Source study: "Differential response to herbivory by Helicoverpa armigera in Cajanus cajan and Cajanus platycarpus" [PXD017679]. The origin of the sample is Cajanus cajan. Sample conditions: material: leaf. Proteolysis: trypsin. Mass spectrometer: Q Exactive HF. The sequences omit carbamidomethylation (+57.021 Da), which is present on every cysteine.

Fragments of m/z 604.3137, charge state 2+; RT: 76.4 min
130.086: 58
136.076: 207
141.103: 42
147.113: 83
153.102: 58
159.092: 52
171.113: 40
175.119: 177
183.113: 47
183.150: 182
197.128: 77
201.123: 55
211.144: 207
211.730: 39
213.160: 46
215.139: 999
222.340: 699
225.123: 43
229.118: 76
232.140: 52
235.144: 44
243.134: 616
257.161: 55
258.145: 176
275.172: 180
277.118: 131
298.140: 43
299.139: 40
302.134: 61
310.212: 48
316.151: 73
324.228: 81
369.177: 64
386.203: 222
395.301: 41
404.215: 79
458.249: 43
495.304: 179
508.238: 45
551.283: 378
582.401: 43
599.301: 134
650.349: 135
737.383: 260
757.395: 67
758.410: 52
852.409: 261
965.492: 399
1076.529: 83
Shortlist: {"LELDSVFEQK": "99%"}
Chemical formula: C54H86N12O19
Calculated mass: 1206.6132 Da
Precursor mass error: -0.3 ppm
Share of listed intensity explained: 61%
Bond coverage: 8 of 9
Species: Cajanus cajan
Residues whose order the peaks leave open: L1-E2
Peak annotations:
130.086: 58 (y1-NH3)
136.076: 207 (?)
141.103: 42 (?)
147.113: 83 (y1)
153.102: 58 (?)
159.092: 52 (?)
171.113: 40 (?)
175.119: 177 (?)
183.113: 47 (?)
183.150: 182 (?)
197.128: 77 (?)
201.123: 55 (internal LD-CO)
211.144: 207 (?)
211.730: 39 (?)
213.160: 46 (?)
215.139: 999 (a2)
222.340: 699 (?)
225.123: 43 (b2-H2O)
229.118: 76 (internal LD)
232.140: 52 (?)
235.144: 44 (?)
243.134: 616 (b2)
257.161: 55 (y2-H2O)
258.145: 176 (y2-NH3)
275.172: 180 (y2)
277.118: 131 (internal FE)
298.140: 43 (internal LDS-H2O)
299.139: 40 (?)
302.134: 61 (internal DSV)
310.212: 48 (?)
316.151: 73 (internal LDS)
324.228: 81 (?)
369.177: 64 (?)
386.203: 222 (y3-H2O)
395.301: 41 (?)
404.215: 79 (y3)
458.249: 43 (?)
495.304: 179 (?)
508.238: 45 (?)
551.283: 378 (y4)
582.401: 43 (?)
599.301: 134 (?)
650.349: 135 (y5)
737.383: 260 (y6)
757.395: 67 (?)
758.410: 52 (?)
852.409: 261 (y7)
965.492: 399 (y8)
1076.529: 83 (y9-H2O)